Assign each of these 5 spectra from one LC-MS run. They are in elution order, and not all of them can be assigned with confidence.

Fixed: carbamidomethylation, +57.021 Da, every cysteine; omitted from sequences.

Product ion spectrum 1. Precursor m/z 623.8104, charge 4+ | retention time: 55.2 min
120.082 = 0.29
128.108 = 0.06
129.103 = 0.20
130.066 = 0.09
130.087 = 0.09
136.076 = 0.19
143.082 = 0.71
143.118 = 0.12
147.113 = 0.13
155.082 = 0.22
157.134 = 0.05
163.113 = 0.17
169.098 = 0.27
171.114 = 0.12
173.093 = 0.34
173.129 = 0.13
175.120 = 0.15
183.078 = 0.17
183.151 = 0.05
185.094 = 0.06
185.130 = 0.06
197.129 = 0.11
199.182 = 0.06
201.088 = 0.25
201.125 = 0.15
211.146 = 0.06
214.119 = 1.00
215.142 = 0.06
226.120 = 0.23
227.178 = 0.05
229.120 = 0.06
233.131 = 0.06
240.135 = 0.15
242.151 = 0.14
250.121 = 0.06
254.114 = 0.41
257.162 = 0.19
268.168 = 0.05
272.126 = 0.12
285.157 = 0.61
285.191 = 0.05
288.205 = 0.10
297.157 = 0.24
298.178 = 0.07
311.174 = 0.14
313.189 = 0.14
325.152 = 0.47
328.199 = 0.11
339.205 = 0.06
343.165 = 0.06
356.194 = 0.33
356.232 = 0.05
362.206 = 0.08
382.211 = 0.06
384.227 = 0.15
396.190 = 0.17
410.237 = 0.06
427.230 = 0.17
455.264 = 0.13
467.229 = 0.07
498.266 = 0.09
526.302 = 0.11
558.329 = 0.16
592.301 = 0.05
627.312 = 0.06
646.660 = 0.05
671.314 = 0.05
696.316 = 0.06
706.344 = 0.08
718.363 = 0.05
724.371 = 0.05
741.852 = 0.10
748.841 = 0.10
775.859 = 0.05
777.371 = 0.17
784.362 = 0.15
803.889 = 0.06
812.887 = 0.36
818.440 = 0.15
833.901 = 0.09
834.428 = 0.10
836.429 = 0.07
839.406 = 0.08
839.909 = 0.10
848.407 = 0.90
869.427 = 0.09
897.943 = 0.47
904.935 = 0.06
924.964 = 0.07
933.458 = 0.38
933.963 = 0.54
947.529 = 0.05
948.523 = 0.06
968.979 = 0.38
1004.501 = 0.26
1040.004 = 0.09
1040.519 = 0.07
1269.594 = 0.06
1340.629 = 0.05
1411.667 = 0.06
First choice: EAAAAAAAAVAAAAAAAAAAEPYPVSGAK plus a calcium ion in place of two protons (+37.947 Da), site not determined (fairly confident, 90%)
Identified fragments:
ion	m/z
y1-H2O+	129.103
y1-NH3+	130.087
immonium Y	136.076
internal AA	143.082
internal AV-CO	143.118
y1+	147.113
internal AV	171.114
a2+	173.093
b2-H2O+	183.078
internal PV	197.129
b2+	201.088
y2-NH3+	201.125
internal AAA	214.119
internal AAV	242.151
b3-H2O+	254.114
y3-H2O+	257.162
b3+	272.126
internal AAAA	285.157
internal AAAV	313.189
b4-H2O+	325.152
b4+	343.165
y4+	362.206
b5-H2O+	396.190
b6-H2O+	467.229
y6+	558.329
b8+	627.312
y16++	741.852
y17++	777.371
y18-H2O++	803.889
y18++	812.887
y8+	818.440
y19-H2O++	839.406
y19-H2O++ 13C	839.909
y19++	848.407
y20++	897.943
y21++	933.458
y21++ 13C	933.963
y22++	968.979
y23++	1004.501
y24++	1040.004
y13+	1269.594
y14+	1340.629
y15+	1411.667

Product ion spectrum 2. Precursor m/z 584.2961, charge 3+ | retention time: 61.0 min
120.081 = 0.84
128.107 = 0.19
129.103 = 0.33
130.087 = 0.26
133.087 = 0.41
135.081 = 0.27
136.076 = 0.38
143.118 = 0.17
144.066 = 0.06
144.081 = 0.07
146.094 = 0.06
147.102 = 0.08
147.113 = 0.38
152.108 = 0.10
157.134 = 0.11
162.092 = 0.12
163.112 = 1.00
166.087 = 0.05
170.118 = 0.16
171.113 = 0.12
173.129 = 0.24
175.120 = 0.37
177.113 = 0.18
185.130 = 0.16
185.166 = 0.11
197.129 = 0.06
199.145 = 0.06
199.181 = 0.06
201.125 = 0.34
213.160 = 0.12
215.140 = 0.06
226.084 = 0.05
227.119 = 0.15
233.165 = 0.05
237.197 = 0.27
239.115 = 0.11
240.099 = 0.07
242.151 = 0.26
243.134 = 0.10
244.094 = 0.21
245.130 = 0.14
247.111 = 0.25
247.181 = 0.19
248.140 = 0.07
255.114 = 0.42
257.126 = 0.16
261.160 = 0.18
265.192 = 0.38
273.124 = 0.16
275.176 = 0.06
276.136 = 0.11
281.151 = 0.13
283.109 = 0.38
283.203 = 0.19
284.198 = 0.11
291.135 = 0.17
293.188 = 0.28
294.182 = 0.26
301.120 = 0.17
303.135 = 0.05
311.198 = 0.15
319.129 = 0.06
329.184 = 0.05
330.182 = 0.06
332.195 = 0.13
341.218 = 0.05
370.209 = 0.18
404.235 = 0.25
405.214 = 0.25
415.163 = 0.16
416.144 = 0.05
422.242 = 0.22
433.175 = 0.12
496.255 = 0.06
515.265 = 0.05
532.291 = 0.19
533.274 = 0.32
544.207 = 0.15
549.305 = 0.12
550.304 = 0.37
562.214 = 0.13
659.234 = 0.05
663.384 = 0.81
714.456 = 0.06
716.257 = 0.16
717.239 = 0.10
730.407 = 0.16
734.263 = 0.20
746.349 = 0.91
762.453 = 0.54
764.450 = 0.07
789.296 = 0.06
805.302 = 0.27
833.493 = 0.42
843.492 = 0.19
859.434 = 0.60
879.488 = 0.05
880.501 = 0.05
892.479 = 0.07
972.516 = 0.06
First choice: (ac)-EFNEDGALAVLQQFK (leaning, 75%) or none of these (doubtful, 25%)
Identified fragments:
ion	m/z
immonium F	120.081
y1-H2O+	129.103
y1-NH3+	130.087
a1+	144.066
y1+	147.113
internal GAL	242.151
internal DGA	244.094
internal LAV	284.198
a2+	291.135
y2+	294.182
b2-H2O+	301.120
b2+	319.129
y5++	332.195
internal VLQ	341.218
internal LQQ	370.209
y3-NH3+	405.214
b3-H2O+	415.163
b3-NH3+	416.144
y3+	422.242
b3+	433.175
y4-H2O+	532.291
y4-NH3+	533.274
b4-H2O+	544.207
y4+	550.304
b4+	562.214
b5-H2O+	659.234
y5+	663.384
b6-H2O+	716.257
b6-NH3+	717.239
b6+	734.263
y6+	762.453
b7+	805.302
y7+	833.493

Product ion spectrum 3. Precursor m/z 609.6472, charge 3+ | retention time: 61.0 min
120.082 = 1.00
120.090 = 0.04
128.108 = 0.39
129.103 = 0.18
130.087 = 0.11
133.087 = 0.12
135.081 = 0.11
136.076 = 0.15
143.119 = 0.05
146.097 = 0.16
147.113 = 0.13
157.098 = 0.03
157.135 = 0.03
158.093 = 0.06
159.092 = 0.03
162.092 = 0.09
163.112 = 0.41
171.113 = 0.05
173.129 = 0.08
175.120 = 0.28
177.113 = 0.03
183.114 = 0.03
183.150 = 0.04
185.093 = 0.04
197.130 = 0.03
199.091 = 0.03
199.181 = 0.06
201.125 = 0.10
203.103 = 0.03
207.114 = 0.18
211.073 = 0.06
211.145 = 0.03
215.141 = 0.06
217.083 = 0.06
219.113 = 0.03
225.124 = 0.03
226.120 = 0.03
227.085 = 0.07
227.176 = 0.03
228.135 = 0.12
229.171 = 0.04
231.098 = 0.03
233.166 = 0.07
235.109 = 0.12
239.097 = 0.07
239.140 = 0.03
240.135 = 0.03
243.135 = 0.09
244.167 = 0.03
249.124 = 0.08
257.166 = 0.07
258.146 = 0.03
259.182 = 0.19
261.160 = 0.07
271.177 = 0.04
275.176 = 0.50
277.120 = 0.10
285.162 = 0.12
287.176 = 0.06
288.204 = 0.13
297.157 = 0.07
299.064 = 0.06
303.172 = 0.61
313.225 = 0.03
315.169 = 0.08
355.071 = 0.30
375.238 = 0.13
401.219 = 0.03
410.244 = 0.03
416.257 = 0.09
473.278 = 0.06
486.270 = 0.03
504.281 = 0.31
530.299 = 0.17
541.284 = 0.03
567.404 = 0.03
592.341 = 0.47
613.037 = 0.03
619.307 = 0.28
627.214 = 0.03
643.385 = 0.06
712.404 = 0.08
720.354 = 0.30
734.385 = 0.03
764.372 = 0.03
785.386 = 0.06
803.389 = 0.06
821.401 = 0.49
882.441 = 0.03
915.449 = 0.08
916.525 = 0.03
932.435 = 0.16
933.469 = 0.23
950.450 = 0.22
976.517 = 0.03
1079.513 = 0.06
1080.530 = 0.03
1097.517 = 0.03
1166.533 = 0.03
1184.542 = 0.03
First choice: (ac)-LFIGGLSFETTDESLR (fairly confident, 90%)
Precursor error: +5.5 ppm
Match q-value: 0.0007
Identified fragments:
ion	m/z
immonium F	120.082
a1+	128.108
internal IG-CO	143.119
y1-NH3+	158.093
internal IG	171.113
internal LS-CO	173.129
y1+	175.120
internal LS-H2O	183.114
internal TT-H2O	185.093
internal LS	201.125
internal TT	203.103
internal SF-CO	207.114
internal TD	217.083
internal IGG	228.135
internal ET	231.098
internal FI-CO	233.166
internal SF	235.109
internal GLS-H2O	240.135
internal FE-CO	249.124
internal GLS	258.146
internal FI	261.160
y2-NH3+	271.177
a2+	275.176
internal FE	277.120
b2-H2O+	285.162
y2+	288.204
b2+	303.172
internal GGLS	315.169
y3+	375.238
b3+	416.257
b4+	473.278
y4-H2O+	486.270
y4+	504.281
b5+	530.299
y5+	619.307
b6+	643.385
b7-H2O+	712.404
y6+	720.354
y7-H2O+	803.389
y7+	821.401
y8-H2O+	932.435
y8+	950.450
y9-H2O+	1079.513
y9+	1097.517
y10-H2O+	1166.533
y10+	1184.542

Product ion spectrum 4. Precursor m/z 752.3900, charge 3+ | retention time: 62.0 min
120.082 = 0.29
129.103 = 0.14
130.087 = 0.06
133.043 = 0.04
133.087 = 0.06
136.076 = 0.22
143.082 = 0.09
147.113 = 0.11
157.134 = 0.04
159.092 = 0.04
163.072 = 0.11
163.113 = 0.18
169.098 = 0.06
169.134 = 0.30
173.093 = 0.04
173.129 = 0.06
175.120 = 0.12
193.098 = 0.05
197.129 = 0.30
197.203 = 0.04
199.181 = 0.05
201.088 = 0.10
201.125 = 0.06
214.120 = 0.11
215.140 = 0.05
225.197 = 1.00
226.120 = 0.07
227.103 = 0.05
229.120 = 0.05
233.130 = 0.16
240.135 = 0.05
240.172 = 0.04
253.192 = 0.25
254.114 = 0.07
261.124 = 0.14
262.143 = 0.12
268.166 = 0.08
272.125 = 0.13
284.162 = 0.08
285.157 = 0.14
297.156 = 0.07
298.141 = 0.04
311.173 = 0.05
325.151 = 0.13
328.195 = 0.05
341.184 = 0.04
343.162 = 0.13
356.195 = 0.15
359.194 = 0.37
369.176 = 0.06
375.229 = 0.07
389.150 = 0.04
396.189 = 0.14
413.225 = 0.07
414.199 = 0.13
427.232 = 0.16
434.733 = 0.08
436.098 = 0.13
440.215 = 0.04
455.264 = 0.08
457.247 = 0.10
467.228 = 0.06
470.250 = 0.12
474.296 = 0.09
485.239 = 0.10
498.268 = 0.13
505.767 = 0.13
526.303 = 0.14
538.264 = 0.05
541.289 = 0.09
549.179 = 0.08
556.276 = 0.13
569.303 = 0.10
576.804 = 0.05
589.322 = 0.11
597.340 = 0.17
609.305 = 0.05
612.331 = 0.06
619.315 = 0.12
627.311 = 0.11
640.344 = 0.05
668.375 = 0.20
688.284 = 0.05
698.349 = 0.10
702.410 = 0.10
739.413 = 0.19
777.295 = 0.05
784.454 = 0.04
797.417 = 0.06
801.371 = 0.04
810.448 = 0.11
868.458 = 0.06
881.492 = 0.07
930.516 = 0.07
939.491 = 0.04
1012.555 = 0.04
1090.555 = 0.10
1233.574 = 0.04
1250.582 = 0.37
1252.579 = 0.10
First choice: EAAAAAAAAVAAAAAAAAAAEPYPVSG (confident, 99%)
Precursor error: +11.2 ppm
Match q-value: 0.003
Specificity: one end was not made by the enzyme
Identified fragments:
ion	m/z
immonium Y	136.076
y2+	163.072
a2+	173.093
b2+	201.088
internal AAA	214.120
b3-H2O+	254.114
y3+	262.143
b3+	272.125
internal PVS	284.162
internal AAAA	285.157
internal AEP	298.141
b4-H2O+	325.151
y4-H2O+	341.184
b4+	343.162
y4+	359.194
internal AAEP	369.176
b5-H2O+	396.189
b5+	414.199
internal PYPV	457.247
b6-H2O+	467.228
b6+	485.239
b7-H2O+	538.264
b7+	556.276
b8-H2O+	609.305
y6+	619.315
b8+	627.311
b9+	698.349
b10+	797.417
b11+	868.458
b12+	939.491

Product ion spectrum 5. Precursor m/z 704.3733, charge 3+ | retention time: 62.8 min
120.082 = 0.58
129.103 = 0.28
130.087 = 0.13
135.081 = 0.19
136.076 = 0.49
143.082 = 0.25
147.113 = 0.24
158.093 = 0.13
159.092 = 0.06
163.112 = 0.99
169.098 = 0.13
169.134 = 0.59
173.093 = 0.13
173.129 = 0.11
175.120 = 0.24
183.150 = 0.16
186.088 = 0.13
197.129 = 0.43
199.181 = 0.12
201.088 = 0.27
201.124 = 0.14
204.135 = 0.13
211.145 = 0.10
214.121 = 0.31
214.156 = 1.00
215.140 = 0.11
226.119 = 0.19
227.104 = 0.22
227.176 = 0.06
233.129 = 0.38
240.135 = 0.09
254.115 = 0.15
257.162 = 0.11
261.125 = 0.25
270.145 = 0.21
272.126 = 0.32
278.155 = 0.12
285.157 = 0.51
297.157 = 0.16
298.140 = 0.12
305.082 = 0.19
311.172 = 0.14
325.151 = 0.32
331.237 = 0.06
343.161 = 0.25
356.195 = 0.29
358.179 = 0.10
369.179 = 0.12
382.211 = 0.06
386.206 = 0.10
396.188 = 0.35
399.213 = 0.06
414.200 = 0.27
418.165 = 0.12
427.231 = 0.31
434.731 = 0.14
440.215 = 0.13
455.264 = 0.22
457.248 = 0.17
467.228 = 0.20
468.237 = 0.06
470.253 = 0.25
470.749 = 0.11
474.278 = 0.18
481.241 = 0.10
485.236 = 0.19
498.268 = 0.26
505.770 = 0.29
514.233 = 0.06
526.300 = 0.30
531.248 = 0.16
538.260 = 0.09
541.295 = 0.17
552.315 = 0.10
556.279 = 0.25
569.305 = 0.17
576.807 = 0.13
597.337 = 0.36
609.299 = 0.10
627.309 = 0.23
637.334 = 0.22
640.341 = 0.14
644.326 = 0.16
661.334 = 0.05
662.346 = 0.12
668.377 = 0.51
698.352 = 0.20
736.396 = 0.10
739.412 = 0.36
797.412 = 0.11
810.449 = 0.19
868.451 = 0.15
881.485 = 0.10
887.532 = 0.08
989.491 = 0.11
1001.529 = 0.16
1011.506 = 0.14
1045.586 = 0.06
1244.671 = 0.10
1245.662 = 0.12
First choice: EAAAAAAAAVAAAAAAAAAAEPYPV (fairly confident, 90%)
Precursor error: +13.5 ppm
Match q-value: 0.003
Specificity: one end was not made by the enzyme
Identified fragments:
ion	m/z
immonium Y	136.076
a2+	173.093
y2-H2O+	197.129
b2+	201.088
internal AAA	214.121
y2+	215.140
b3-H2O+	254.115
b3+	272.126
internal AAAA	285.157
internal AEP	298.140
b4-H2O+	325.151
b4+	343.161
internal PYP	358.179
internal AAEP	369.179
a5+	386.206
b5-H2O+	396.188
b5+	414.200
y4-H2O+	457.248
b6-H2O+	467.228
b6+	485.236
b7-H2O+	538.260
b7+	556.279
b8-H2O+	609.299
b8+	627.309
b9+	698.352
b10+	797.412
b11+	868.451

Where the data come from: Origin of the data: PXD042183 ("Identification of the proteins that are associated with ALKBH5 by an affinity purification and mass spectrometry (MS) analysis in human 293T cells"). Biological source: Homo sapiens. Affinity purification-mass spectrometry to identify proteins interacting with the m6A demethylase ALKBH5. HA-tagged ALKBH5 was expressed in human 293T cells, and nuclear extracts were purified with anti-HA antibody. Recorded for this sample: strain: HEK293T; material: nuclear extract; genotype: overexpression of HA-tagged ALKBH5; treatment: anti-HA affinity purification (bait HA-ALKBH5); medium: DMEM with 10% fetal bovine serum; extract: anti-HA immunoprecipitate, in-gel. Peptides were produced with trypsin as the protease. Which instrument and fragmentation? Q Exactive and HCD.